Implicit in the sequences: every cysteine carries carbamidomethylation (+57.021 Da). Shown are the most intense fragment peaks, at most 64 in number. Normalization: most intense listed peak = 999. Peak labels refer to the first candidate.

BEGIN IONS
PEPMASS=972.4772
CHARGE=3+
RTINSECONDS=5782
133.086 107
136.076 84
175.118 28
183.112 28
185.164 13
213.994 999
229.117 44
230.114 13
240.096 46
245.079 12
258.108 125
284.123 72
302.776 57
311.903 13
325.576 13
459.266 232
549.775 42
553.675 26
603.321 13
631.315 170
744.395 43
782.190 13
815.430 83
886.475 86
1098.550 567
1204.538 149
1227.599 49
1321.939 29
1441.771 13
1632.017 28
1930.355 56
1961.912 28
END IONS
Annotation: 175.118 y1 +R, 459.266 y5, 631.315 y7 +GN[Deamidated], 744.395 y8 +L, 815.430 y9 +A, 886.475 y10 +A, 1098.550 y12 +PD, 549.775 y12++, 1227.599 y13 +E, 1204.538 b12, 229.117 int(DL), 230.114 int(EQ-CO), 240.096 int(EQ-H2O), 258.108 int(EQ), 284.123 int(PDA)
Matches:
1) EAVGAFGQDLSEILEQEPDAALGN[Deamidated]GGLGR selected as M+1 [0.90]
Modified residues: deamidation on N24

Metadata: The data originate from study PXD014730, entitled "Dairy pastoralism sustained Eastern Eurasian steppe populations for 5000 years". The sample: organism: Homo sapiens (ancient); material: dental calculus; extract: demineralized, SP3 protein extraction. Peptides were generated by digestion with trypsin. Instrument used: Q Exactive.